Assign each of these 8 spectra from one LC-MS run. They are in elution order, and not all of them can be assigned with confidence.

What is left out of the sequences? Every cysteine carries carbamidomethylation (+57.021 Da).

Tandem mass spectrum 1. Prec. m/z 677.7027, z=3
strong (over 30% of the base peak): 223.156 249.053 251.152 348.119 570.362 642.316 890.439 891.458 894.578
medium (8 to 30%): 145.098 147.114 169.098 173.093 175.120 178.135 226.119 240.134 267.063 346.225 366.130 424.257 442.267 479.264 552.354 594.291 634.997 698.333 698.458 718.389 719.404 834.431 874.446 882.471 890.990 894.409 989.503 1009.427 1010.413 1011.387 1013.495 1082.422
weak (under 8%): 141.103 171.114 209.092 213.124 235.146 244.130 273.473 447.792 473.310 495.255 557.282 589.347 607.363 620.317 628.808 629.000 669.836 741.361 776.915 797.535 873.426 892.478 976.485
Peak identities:
m/z 147.114: y1
m/z 223.156: a2
m/z 240.134: b4^2
m/z 244.130: internal-DK
m/z 251.152: b2
m/z 346.225: b3-H2O
m/z 424.257: internal-KPPT
m/z 447.792: y8^2
m/z 473.310: y4
m/z 479.264: b4
m/z 552.354: y5-H2O
m/z 570.362: y5
m/z 594.291: b5
m/z 698.458: y6
m/z 719.404: y13^2
m/z 776.915: y14^2
m/z 797.535: y7
m/z 834.431: y15^2
m/z 882.471: y16-NH3^2
m/z 890.990: y16^2
m/z 894.409: b8
m/z 894.578: y8
m/z 1009.427: b9
Potential peptides:
* HLLDDN[Deamidated]GQDKPVKPPTKK [moderate]
* HLLDDNGQ[Deamidated]DKPVKPPTKK [very weak]
Protein match: Calpastatin (CAST, P20810)

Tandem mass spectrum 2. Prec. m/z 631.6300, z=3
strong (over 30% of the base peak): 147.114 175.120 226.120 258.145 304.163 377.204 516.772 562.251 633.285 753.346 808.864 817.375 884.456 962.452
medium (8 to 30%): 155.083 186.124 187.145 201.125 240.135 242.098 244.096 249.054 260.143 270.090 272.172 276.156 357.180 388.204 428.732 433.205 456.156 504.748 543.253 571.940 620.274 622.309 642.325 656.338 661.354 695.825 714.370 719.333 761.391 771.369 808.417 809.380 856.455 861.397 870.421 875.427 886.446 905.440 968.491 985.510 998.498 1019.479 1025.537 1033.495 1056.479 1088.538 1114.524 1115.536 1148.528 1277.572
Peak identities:
m/z 175.120: y1
m/z 260.143: b2
m/z 304.163: y2
m/z 357.180: internal-QDL
m/z 388.204: b3
m/z 433.205: y3
m/z 562.251: y4
m/z 633.285: y5
m/z 695.825: y12^2
m/z 753.346: y13^2
m/z 761.391: y6
m/z 808.864: y14-NH3^2
m/z 817.375: y14^2
m/z 875.427: y7
m/z 962.452: y8
m/z 1033.495: y9
m/z 1148.528: y10
m/z 1277.572: y11
Potential peptides:
* MKQDLEDASNKAEEER [very strong]
Mass error: +5.3 ppm; Protein match: GRIP and coiled-coil domain-containing protein 1 (GCC1, Q96CN9)

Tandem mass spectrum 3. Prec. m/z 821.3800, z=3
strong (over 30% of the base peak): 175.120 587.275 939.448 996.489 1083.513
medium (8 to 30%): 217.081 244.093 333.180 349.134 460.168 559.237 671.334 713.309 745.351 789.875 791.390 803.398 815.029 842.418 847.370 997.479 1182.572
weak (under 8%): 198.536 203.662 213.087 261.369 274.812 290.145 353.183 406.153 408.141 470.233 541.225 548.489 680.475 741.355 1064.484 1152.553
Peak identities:
m/z 175.120: y1
m/z 217.081: internal-TD
m/z 290.145: y2
m/z 353.183: internal-PPSA
m/z 470.233: y9^2
m/z 587.275: y5
m/z 745.351: y7
m/z 939.448: y9
m/z 996.489: y10
m/z 1083.513: y11
m/z 1182.572: y12
Potential peptides:
* NVMSAFGLTDDQ[Deamidated]VSGPPSAPAEDR [weak]
* N[Deamidated]VMSAFGLTDDQVSGPPSAPAEDR [weak]
Protein match: Protein TFG (TFG, Q92734)

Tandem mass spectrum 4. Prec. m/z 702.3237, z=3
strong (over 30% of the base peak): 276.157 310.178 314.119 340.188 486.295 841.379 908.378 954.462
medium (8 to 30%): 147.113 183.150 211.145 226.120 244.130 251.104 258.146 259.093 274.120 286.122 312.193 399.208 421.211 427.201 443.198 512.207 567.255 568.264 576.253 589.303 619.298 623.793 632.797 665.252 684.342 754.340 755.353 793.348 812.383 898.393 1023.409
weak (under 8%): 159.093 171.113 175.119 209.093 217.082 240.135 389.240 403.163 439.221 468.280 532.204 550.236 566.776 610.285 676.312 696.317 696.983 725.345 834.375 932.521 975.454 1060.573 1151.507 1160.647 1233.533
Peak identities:
m/z 147.113: y1
m/z 159.093: W immonium
m/z 244.130: internal-DK
m/z 251.104: a2
m/z 259.093: internal-EE
m/z 274.120: internal-SW
m/z 310.178: y2
m/z 403.163: internal-SWE
m/z 421.211: y3-H2O
m/z 439.221: y3
m/z 512.207: b8^2
m/z 532.204: internal-SWEE
m/z 567.255: b9-H2O^2
m/z 568.264: y4
m/z 576.253: b9^2
m/z 623.793: b10-H2O^2
m/z 632.797: b10^2
m/z 665.252: b5
m/z 676.312: b11^2
m/z 696.317: precursor-H2O^3
m/z 754.340: y5
m/z 793.348: b6
m/z 841.379: y6
m/z 898.393: b14^2
m/z 908.378: b7
m/z 954.462: y7
m/z 1023.409: b8
m/z 1151.507: b9
Potential peptides:
* DYDRDKDDKISWEEYK [very strong]
Mass error: +5.1 ppm; Protein match: Reticulocalbin-1 (RCN1, Q15293)

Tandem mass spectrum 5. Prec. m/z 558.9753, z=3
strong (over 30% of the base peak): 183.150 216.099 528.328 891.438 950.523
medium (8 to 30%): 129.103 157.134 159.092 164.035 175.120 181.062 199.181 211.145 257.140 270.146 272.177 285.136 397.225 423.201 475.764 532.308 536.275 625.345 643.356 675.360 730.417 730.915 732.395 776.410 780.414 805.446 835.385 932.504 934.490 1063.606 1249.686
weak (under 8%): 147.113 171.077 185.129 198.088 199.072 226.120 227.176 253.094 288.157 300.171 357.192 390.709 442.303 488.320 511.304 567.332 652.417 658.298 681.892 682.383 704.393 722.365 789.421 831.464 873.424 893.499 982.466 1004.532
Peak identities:
m/z 159.092: W immonium
m/z 175.120: y1
m/z 183.150: internal-PI-CO
m/z 198.088: b2-H2O
m/z 199.072: b2-NH3
m/z 211.145: internal-PI
m/z 216.099: b2
m/z 226.120: internal-QP
m/z 253.094: internal-HD
m/z 272.177: internal-IW-CO
m/z 300.171: internal-IW
m/z 357.192: internal-WIG
m/z 390.709: y6^2
m/z 397.225: internal-PIW
m/z 423.201: internal-GLHD
m/z 475.764: y8^2
m/z 511.304: y4-NH3
m/z 528.328: y4
m/z 532.308: y9^2
m/z 567.332: internal-PIWIG
m/z 625.345: y10^2
m/z 643.356: y5
m/z 681.892: y11^2
m/z 730.417: y12^2
m/z 730.915: y12^2 13C
m/z 780.414: y6
m/z 893.499: y7
m/z 932.504: y8-H2O
m/z 950.523: y8
m/z 1063.606: y9
m/z 1249.686: y10
Potential peptides:
* SQPIWIGLHDPQKR [very strong]
Mass error: +2.3 ppm; Protein match: Regenerating islet-derived protein 4 (REG4, Q9BYZ8)

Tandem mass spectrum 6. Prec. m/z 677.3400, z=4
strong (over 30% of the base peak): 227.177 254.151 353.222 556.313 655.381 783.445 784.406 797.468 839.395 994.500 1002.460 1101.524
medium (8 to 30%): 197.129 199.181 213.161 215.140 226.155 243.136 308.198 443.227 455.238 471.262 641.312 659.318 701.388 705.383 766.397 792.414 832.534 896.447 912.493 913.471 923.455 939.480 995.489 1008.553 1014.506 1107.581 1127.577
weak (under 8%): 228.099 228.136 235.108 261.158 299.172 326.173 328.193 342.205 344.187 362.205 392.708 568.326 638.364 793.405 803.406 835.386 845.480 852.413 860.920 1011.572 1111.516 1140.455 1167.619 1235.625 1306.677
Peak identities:
m/z 299.172: internal-NAL
m/z 328.193: b6^2
m/z 443.227: b4
m/z 455.238: y4
m/z 556.313: b5
m/z 568.326: y5
m/z 638.364: b6-NH3
m/z 655.381: b6
m/z 705.383: y6
m/z 783.445: b7
m/z 792.414: y7
m/z 803.406: y15^2
m/z 852.413: y16-NH3^2
m/z 860.920: y16^2
m/z 896.447: y17^2
m/z 923.455: y8
m/z 994.500: y9
m/z 1107.581: y10
m/z 1235.625: y11
m/z 1306.677: y12
Potential peptides:
* KENALVQMADGNQAQLAMSHLNGHK as its M+1 isotope [strong]
Protein match: Polypyrimidine tract-binding protein 1 (PTBP1, P26599)

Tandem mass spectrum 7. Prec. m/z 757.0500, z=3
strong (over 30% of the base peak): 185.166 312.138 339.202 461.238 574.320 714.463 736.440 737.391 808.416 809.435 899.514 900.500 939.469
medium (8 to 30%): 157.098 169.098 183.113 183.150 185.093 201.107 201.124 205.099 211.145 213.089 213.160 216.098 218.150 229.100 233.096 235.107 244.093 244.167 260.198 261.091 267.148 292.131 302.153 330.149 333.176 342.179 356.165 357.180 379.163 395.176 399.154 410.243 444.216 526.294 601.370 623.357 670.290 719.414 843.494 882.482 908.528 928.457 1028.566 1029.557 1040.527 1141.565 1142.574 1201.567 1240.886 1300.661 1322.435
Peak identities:
m/z 183.150: a2
m/z 201.107: internal-PM-CO
m/z 201.124: y2-NH3
m/z 211.145: b2
m/z 216.098: internal-QD-CO
m/z 218.150: y2
m/z 229.100: internal-PM
m/z 233.096: internal-MT
m/z 235.107: internal-AY
m/z 244.093: internal-QD
m/z 312.138: internal-PMT-H2O
m/z 330.149: internal-PMT
m/z 333.176: y3
m/z 339.202: internal-PLQ
m/z 357.180: internal-IQD
m/z 410.243: internal-PLQA
m/z 444.216: y4-NH3
m/z 461.238: y4
m/z 574.320: y5
m/z 623.357: internal-PLQANV
m/z 719.414: b7-NH3
m/z 736.440: b7
m/z 737.391: y6
m/z 808.416: y7
m/z 882.482: b8-NH3
m/z 899.514: b8
m/z 939.469: y8
m/z 1040.527: y9
m/z 1141.565: y10
m/z 1142.574: y10 13C
Potential peptides:
* LPLQANVYPMTTMAYIQDAK as its M+1 isotope [weak]
* LPLQAN[Deamidated]VYPMTTMAYIQDAK [very weak]
* LPLQ[Deamidated]ANVYPMTTMAYIQDAK [very weak]
Protein match: Alpha-mannosidase 2 (MAN2A1, Q16706)

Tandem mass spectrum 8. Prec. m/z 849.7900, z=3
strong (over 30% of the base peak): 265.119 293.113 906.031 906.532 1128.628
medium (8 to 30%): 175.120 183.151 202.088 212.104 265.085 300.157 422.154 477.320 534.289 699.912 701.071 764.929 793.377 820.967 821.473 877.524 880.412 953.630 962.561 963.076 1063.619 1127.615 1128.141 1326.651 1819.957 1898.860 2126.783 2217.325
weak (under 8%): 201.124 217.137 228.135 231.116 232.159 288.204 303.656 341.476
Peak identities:
m/z 175.120: y1
m/z 228.135: internal-NL
m/z 265.119: a2
m/z 288.204: y2
m/z 293.113: b2
m/z 422.154: b3
m/z 477.320: y8^2
m/z 699.912: y13^2
m/z 820.967: y15^2
m/z 821.473: y15^2 13C
m/z 877.524: y16^2
m/z 906.031: y17^2
m/z 906.532: y17^2 13C
m/z 953.630: y8
m/z 962.561: y18^2
m/z 1127.615: y21^2
Potential peptides:
* YEESNLGLLESSVGDSRLPLVLR as its M+1 isotope [strong]
Protein match: Actin-histidine N-methyltransferase (SETD3, Q86TU7)

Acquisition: The sample under study is from Homo sapiens. Colon mucosa biopsies from ulcerative colitis patients (non-inflamed tissue) and healthy controls were profiled by label-free proteomics to study the host-microbial interacting surface. Ten patients and ten controls were sampled, and each biopsy was analysed in technical triplicate in one batch. Recorded for this sample: material: colon mucosa biopsy (sigmoid); clinical group: ulcerative colitis (non-inflamed tissue); method: nanoLC C18, Q Exactive Plus, positive DDA, label-free. Peptides were produced with trypsin as the protease. The spectra were recorded with HCD fragmentation.